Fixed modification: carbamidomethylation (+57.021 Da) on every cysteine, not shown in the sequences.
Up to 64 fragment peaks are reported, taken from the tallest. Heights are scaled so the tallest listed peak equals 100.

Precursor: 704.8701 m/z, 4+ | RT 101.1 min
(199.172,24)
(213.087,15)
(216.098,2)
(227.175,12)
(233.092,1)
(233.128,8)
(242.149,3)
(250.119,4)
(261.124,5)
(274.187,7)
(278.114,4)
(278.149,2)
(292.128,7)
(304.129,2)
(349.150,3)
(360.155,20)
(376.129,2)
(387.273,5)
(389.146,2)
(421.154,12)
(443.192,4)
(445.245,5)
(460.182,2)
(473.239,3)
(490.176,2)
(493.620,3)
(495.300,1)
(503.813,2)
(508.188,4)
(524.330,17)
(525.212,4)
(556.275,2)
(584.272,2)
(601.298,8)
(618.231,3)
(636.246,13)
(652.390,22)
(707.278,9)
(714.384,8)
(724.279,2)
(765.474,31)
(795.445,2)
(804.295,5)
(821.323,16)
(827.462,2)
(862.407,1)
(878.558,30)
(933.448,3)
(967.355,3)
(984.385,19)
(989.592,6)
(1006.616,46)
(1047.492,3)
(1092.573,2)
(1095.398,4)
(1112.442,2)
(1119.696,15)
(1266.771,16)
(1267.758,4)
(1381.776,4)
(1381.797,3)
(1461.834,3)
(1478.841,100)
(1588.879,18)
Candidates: {"ILPYCSQANYQPDFIQLLQHIVR": 0.99}
Elemental formula: C129H198N34O35S; Precursor error: +1.2 ppm; Matched intensity: 81%; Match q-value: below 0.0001; Organism: Sordaria macrospora
Ions assigned:
* 213.09 = int PD
* 216.10 = int SQ
* 227.18 = b2
* 233.13 = int PY-28
* 242.15 = int IQ
* 250.12 = int NY-28
* 261.12 = int PY
* 274.19 = y2
* 278.11 = int NY
* 292.13 = int YQ
* 349.15 = int ANY
* 360.16 = int PDF
* 376.13 = int CSQ
* 387.27 = y3
* 421.15 = int PYC
* 473.24 = int PDFI
* 493.62 = y12^3+
* 495.30 = y8-17^2+
* 503.81 = y8^2+
* 508.19 = int PYCS
* 524.33 = y4
* 601.30 = int PDFIQ
* 636.25 = int PYCSQ
* 652.39 = y5
* 707.28 = int PYCSQA
* 714.38 = int PDFIQL
* 765.47 = y6
* 795.45 = y13-17^2+
* 862.41 = b7
* 878.56 = y7
* 933.45 = b8
* 989.59 = y8-17
* 1006.62 = y8
* 1047.49 = b9
* 1119.70 = y9
* 1266.77 = y10
* 1381.80 = y11
* 1461.83 = y12-17
* 1478.84 = y12
* 1588.88 = y13-18

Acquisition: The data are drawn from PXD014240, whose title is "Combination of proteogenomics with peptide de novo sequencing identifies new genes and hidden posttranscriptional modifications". Species: Sordaria macrospora. Sample conditions: strain: R19027 (wild type); genotype: wild type; genome: PRJNA391581; material: mycelium; time: 7 days; medium: BMM liquid medium; method: trypsin digestion, pH 8. Protein cleavage by trypsin.